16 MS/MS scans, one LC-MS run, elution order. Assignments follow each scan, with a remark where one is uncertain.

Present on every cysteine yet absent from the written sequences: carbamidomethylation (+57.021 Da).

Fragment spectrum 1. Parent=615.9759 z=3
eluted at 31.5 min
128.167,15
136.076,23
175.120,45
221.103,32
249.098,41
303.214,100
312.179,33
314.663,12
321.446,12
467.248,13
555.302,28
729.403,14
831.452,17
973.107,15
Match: (pyro)-QHNEARQPAYIHDKR - 90%
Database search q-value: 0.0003; Protein: Uncharacterized protein (LtaPh_1612200, A0A640KCQ4); Species: Leishmania tarentolae
Fragment annotation:
303.214 y_2
175.120 y_1
249.098 b_2
221.103 a_2
555.302 y_4
136.076 Imm-Y
831.452 y_6

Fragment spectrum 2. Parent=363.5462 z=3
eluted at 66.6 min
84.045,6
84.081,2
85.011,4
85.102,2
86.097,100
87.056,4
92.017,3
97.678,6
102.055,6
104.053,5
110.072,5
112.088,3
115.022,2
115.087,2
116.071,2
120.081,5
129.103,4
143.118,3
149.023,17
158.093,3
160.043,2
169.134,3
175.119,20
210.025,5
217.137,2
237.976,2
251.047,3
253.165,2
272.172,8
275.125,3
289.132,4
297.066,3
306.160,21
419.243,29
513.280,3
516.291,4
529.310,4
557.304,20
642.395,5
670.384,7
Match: LRETGLLMR - 99%
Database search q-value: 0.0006; Protein: Uncharacterized protein (LtaPh_3668600, A0A640KW53); Species: Leishmania tarentolae
Fragment annotation:
86.097 Imm-L/I
419.243 y_3
306.160 y_2
557.304 b_5
175.119 y_1
670.384 b_6
84.045 Imm-E-H2O
102.055 Imm-E
642.395 a_6
104.053 Imm-M
529.310 a_5
289.132 y_2-NH3
112.088 Imm-R-NH3
158.093 y_1-NH3
253.165 b_2-NH3

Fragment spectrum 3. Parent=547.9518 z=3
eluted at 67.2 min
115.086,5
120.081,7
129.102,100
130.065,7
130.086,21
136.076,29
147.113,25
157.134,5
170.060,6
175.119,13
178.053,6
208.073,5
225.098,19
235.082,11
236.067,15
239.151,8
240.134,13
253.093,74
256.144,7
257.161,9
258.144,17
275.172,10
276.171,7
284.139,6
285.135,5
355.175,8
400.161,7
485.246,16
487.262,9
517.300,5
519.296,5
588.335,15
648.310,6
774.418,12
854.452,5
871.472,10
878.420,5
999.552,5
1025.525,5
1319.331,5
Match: DHFKDKPWALEQK - 99%
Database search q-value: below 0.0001; Protein: Uncharacterized protein (LtaPh_3658400, A0A640L1K6); Species: Leishmania tarentolae
Fragment annotation:
129.102 y_1-H2O
253.093 b_2
147.113 y_1
130.086 y_1-NH3
225.098 a_2
258.144 y_2-NH3
588.335 y_5
774.418 y_6
235.082 b_2-H2O
275.172 y_2
871.472 y_7
257.161 y_2-H2O
355.175 int. PWA
256.144 int. PW-CO
120.081 Imm-F
400.161 b_3
276.171 int. FK
284.139 int. PW
519.296 int. FKDK
285.135 int. HF
517.300 y_4
999.552 y_8

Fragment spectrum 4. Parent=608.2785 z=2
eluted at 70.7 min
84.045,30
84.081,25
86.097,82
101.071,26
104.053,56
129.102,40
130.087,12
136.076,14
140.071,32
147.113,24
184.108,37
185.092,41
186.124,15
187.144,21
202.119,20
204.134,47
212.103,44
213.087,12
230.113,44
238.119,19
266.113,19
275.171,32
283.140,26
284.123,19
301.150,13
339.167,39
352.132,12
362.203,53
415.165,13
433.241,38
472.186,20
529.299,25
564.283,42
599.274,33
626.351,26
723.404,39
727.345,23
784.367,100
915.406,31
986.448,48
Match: QTAMGYMASAGK - 99%
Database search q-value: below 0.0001; Protein: Uncharacterized protein (LtaPh_3315600, A0A640KQV2); Species: Leishmania tarentolae
Fragment annotation:
784.367 y_8
104.053 Imm-M
362.203 y_4
986.448 y_10
204.134 y_2
212.103 b_2-H2O
230.113 b_2
564.283 y_6
129.102 y_1-H2O
433.241 y_5
599.274 precursor-H2O 2+
275.171 y_3
915.406 y_9
84.045 Imm-Q-NH3
101.071 a_1
283.140 b_3-H2O
84.081 Imm-K-NH3
147.113 y_1
727.345 y_7
202.119 a_2
472.186 b_5-NH3
284.123 b_3-NH3
186.124 y_2-H2O
136.076 Imm-Y
415.165 b_4-NH3
301.150 b_3
130.087 y_1-NH3
352.132 int. MGY
213.087 b_2-NH3

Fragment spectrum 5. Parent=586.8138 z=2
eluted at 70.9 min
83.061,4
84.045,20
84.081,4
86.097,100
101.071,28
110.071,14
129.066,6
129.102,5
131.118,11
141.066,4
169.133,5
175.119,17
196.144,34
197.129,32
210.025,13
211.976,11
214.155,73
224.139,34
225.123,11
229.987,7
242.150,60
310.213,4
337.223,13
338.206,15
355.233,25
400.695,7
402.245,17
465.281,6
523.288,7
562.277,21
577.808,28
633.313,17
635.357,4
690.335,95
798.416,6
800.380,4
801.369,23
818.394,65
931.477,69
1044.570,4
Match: QLLQGACGGLR - 99%
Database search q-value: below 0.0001; Protein: S-adenosyl-methyltransferase mraW-like protein (LtaPh_2314700, A0A640KHI7); Species: Leishmania tarentolae
Fragment annotation:
86.097 Imm-L/I
690.335 y_7
214.155 a_2
931.477 y_9
818.394 y_8
242.150 b_2
224.139 b_2-H2O
101.071 a_1
577.808 precursor-H2O 2+
355.233 b_3
801.369 y_8-NH3
562.277 y_5
84.045 Imm-Q-NH3
402.245 y_4
633.313 y_6
175.119 y_1
338.206 b_3-NH3
337.223 b_3-H2O
225.123 b_2-NH3
523.288 b_5-NH3
465.281 b_4-H2O
129.066 int. GA
1044.570 y_10

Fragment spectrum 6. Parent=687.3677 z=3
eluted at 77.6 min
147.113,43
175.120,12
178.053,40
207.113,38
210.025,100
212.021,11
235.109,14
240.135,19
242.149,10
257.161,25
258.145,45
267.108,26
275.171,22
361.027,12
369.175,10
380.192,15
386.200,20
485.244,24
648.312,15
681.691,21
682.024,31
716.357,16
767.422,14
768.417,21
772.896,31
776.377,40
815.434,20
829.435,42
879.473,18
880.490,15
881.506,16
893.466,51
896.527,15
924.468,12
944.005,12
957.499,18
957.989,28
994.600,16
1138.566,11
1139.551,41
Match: RQAEYQLQERELLQQK - 99%
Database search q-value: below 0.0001; Protein: Trichohyalin (LtaPh_2210000, A0A640KG94); Species: Leishmania tarentolae
Fragment annotation:
893.466 b_14 2+
258.145 y_2-NH3
147.113 y_1
829.435 b_13 2+
776.377 b_6
682.024 precursor-NH3 3+ 13C
772.896 b_12 2+
257.161 y_2-H2O
485.244 b_4
275.171 y_2
681.691 precursor-NH3 3+
386.200 y_3-NH3
957.499 b_15 2+
879.473 y_14-H2O 2+
716.357 b_11 2+
648.312 b_5
896.527 y_7-H2O
242.149 int. QL

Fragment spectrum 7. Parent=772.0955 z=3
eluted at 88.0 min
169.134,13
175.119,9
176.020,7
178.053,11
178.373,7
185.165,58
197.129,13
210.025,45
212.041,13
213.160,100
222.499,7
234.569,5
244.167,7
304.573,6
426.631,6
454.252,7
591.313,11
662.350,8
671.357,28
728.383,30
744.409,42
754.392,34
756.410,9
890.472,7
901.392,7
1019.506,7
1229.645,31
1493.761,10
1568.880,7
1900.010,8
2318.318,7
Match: VIVPVANKTYPLEEVAHAHAR - 90%
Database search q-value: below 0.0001; Protein: Enoyl reductase (ER) domain-containing protein (LtaPh_2912000, A0A640KKY4); Species: Leishmania tarentolae
Fragment annotation:
213.160 b_2
185.165 a_2
1229.645 y_11
197.129 int. VP
169.134 int. VP-CO
591.313 y_5
1493.761 y_13
175.119 y_1
662.350 y_6
1019.506 y_9
890.472 y_8
454.252 y_4

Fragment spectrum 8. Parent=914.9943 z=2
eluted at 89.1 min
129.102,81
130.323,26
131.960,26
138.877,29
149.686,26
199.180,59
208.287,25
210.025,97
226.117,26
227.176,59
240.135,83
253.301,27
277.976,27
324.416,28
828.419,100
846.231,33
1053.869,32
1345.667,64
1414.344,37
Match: IIEKGLEAFPQNNDLK - 60%
Fragment annotation:
828.419 y_7
129.102 y_1-H2O
1345.667 y_12
199.180 a_2
227.176 b_2

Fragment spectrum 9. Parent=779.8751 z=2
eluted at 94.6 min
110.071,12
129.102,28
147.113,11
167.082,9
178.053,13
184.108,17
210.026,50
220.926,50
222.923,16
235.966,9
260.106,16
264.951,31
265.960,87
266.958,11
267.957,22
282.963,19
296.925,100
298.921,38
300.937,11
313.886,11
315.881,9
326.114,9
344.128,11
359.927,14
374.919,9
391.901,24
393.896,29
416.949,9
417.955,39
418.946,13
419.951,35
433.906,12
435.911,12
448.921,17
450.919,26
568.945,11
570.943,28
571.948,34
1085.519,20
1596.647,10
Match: QMTLSSSFNTVTDK - 60%
Fragment annotation:
129.102 y_1-H2O
1085.519 y_10
260.106 b_2
147.113 y_1
344.128 b_3-NH3

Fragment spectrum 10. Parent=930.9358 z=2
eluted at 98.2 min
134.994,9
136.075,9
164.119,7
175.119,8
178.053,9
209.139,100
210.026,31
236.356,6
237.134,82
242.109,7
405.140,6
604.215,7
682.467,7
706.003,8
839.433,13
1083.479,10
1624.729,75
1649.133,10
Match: HVPEDESLDAYTESLR - 60%
Fragment annotation:
209.139 a_2
237.134 b_2
1624.729 y_14
839.433 y_7
136.075 Imm-Y
175.119 y_1

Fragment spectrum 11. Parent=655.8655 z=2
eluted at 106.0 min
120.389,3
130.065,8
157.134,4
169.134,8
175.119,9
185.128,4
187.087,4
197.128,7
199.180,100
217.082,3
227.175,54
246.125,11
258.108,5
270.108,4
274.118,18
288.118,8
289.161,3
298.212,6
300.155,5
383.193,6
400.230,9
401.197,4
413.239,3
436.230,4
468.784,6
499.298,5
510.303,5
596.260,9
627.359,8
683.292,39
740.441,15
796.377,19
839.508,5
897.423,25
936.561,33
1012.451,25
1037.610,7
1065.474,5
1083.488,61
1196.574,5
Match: SWTPVLQVPQR - 99%
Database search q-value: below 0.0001; Protein: Uncharacterized protein (LtaPh_0801200, A0A640KAH6); Species: Leishmania tarentolae
Fragment annotation:
936.561 y_8
274.118 b_2
740.441 y_6
246.125 a_2
400.230 y_3
175.119 y_1
627.359 y_5
1037.610 y_9
468.784 y_8 2+
499.298 y_4
839.508 y_7
510.303 y_9-H2O 2+
Another precursor seems to contribute: LLADTLSCFNR, charge 2, m/z 655.33; its peaks: b_2 227.175, y_2 289.161, b_3 298.212, b_4 413.239, y_3 436.230, y_4 596.260, y_5 683.292, y_6 796.377, y_7 897.423, y_8 1012.451, y_9 1083.488, y_10 1196.574

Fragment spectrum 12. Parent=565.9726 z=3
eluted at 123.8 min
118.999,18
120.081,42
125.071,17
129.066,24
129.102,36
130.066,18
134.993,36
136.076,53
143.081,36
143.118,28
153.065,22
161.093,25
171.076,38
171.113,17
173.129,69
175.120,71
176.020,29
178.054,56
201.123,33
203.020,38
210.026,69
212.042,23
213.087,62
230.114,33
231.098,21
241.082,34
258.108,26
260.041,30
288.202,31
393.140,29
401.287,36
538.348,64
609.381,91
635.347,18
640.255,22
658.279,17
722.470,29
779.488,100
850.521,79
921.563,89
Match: QESTETVAAGIAHLLR - 99%
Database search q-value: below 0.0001; Protein: Uncharacterized protein (LtaPh_0202800, A0A640K837); Species: Leishmania tarentolae
Fragment annotation:
779.488 y_7
609.381 y_5
921.563 y_9
850.521 y_8
175.120 y_1
173.129 int. TV-CO
538.348 y_4
213.087 int. TE-H2O
143.081 int. AA
401.287 y_3
241.082 b_2-NH3
201.123 int. TV
230.114 a_2
288.202 y_2
722.470 y_6
143.118 int. VA-CO
258.108 b_2
129.066 int. AG
231.098 int. TE
171.113 int. VA
658.279 b_6-H2O

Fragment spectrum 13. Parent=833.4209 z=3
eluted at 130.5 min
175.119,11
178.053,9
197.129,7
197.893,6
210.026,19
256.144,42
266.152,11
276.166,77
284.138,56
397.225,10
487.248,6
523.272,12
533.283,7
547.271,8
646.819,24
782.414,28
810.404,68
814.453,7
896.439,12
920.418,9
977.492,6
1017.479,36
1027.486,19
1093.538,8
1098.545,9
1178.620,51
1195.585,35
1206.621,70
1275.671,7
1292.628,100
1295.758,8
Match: RCGLHSVPWLPPAMGAYTLDTR - 90%
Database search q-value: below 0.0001; Protein: SAM-dependent MTase RsmB/NOP-type domain-containing protein (LtaPh_1712800, A0A640KE08); Species: Leishmania tarentolae
Fragment annotation:
1292.628 y_12
276.166 y_2
1206.621 b_10
810.404 b_7
284.138 int. PW
1178.620 a_10
256.144 int. PW-CO
1195.585 y_11
782.414 a_7
646.819 y_12 2+
1027.486 y_9
896.439 y_8
266.152 int. PPA
175.119 y_1
397.225 int. PWL
1093.538 b_9
547.271 b_9 2+
197.129 int. VP
487.248 b_4

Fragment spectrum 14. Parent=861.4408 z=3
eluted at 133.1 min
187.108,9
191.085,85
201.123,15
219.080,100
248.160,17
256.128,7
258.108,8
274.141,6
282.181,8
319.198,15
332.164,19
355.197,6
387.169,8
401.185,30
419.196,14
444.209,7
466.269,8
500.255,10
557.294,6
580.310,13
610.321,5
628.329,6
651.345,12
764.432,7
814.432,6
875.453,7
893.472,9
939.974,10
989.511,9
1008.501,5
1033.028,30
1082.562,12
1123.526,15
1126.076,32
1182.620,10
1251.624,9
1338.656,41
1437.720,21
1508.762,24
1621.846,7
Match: SMISVSVEQLAVSKDDELANFATK - 99%
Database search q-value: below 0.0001; Protein: G domain-containing protein (LtaPh_3232400, A0A640KQH9); Species: Leishmania tarentolae
Fragment annotation:
219.080 b_2
191.085 a_2
1338.656 y_12
1126.076 y_21 2+
1033.028 y_19 2+
401.185 b_4-H2O
1508.762 y_14
1437.720 y_13
332.164 b_3
248.160 y_2
1123.526 y_10
319.198 y_3
201.123 int. IS
419.196 b_4
580.310 y_5
1082.562 y_20 2+
651.345 y_6
1182.620 y_22 2+
939.974 y_17 2+
500.255 b_5-H2O
1251.624 y_11
187.108 int. SV
893.472 y_8
989.511 y_18 2+
466.269 y_4
258.108 int. EQ
444.209 int. SVEQ
1621.846 y_15
256.128 int. SVS-H2O
875.453 y_16 2+
764.432 y_7
274.141 int. SVS
1008.501 y_9

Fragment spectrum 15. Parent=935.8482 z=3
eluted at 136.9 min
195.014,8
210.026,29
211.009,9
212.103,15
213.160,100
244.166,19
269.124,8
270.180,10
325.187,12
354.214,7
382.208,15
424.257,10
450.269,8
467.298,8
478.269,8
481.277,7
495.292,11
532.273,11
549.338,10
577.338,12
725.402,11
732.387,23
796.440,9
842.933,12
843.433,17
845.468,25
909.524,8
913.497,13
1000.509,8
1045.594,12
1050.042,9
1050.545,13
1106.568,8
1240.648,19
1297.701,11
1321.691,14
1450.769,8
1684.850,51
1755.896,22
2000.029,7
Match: IVLGPNLVMLAPHEEFTVLSLSGGSPK - 99%
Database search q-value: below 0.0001; Protein: Major vault protein (LtaPh_0500700, A0A640KE01); Species: Leishmania tarentolae
Fragment annotation:
213.160 b_2
1684.850 y_16
845.468 y_9
732.387 y_8
1755.896 y_17
244.166 y_2
1240.648 y_24 2+
843.433 y_16 2+ 13C
382.208 int. LGPN
212.103 int. PN
1321.691 y_13
1050.545 y_20 2+ 13C
325.187 int. PNL
842.933 y_16 2+
577.338 b_6-NH3
1045.594 y_11
532.273 y_6
424.257 int. PNLV
270.180 int. VLG
1050.042 y_20 2+
1000.509 y_19 2+
269.124 int. GPN
2000.029 y_19

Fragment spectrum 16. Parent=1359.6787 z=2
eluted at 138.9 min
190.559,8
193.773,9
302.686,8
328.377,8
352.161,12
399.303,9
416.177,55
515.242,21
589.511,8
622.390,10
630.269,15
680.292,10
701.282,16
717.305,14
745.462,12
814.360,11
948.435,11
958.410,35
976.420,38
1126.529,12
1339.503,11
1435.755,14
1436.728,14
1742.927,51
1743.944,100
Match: FMHVDSTSAPPLPLVQAILFCCSK - 90%
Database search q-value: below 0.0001; Protein: Uncharacterized protein (LtaPh_3007200, A0A640KLP6); Species: Leishmania tarentolae
Fragment annotation:
1743.944 y_15 13C
416.177 b_3
1742.927 y_15
976.420 b_9
958.410 b_9-H2O
515.242 b_4
701.282 y_5
630.269 b_5
717.305 b_6
1435.755 y_12
1126.529 y_9
352.161 int. HVD
814.360 y_6
622.390 int. PLVQAI

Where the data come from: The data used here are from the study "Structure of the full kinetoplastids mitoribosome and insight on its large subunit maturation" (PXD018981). The study's record names Leishmania tarentolae and Trypanosoma cruzi cruzi. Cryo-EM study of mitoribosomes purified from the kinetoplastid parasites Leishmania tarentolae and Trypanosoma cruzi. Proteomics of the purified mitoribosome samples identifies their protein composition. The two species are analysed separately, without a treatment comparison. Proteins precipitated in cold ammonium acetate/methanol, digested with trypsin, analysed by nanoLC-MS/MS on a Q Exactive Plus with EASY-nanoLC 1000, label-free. Protein digestion was performed with trypsin. Fragmentation = HCD.